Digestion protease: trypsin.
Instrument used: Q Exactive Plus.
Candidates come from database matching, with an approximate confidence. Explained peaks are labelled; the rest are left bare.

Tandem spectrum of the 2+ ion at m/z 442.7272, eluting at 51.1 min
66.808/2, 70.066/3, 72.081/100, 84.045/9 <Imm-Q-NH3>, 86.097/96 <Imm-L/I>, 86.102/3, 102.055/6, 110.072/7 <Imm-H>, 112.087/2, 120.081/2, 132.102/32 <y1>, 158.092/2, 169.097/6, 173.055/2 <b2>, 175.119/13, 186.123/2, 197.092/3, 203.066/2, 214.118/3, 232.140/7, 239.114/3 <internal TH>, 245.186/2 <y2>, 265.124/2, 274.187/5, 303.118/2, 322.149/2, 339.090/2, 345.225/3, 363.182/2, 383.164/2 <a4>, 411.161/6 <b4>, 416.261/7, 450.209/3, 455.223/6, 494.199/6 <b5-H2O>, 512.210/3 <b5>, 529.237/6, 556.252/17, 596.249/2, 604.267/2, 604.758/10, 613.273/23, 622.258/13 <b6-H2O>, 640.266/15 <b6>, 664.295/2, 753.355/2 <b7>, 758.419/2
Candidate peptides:
#1 GDTHTQIL [98%]
PTMs: none
Theoretical neutral mass: 883.4399 Da
Explained intensity: 44%
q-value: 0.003
Termini: one end was not made by the enzyme